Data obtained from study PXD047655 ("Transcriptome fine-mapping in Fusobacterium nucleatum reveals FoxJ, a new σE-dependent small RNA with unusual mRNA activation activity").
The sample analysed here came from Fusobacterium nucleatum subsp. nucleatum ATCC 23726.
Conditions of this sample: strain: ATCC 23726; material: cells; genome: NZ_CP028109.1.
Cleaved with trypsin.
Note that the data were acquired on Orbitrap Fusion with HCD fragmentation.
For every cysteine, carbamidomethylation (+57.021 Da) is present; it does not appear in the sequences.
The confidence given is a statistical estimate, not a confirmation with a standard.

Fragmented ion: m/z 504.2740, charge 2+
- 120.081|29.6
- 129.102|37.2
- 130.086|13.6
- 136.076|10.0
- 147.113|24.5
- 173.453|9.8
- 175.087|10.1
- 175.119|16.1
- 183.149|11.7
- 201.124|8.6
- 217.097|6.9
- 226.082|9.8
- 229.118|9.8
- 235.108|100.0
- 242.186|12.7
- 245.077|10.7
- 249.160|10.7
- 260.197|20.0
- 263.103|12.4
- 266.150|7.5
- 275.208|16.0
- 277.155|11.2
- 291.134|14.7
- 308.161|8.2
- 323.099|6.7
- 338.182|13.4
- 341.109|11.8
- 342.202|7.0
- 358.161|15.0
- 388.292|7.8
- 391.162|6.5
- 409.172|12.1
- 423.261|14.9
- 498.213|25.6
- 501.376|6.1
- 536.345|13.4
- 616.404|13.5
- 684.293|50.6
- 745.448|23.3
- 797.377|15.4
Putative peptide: DFEDILKK, almost certain, 99%
Mods: none | Elemental formula: C46H74N10O15 | Share of listed intensity explained: 46% | Bonds covered: 6 of 7 | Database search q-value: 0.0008 | Taxon: Fusobacterium nucleatum | Measured neutral mass: 1006.533 Da | Order taken from the database: D1-F2
Peak assignments: imm(F) at 120.081; y1-H2O at 129.102; y1-NH3 at 130.086; y1 at 147.113; a2 at 235.108; b2 at 263.103; y2 at 275.208; int(DIL) at 342.202; int(EDI) at 358.161; y3 at 388.292; y4 at 501.376; y5 at 616.404; y6 at 745.448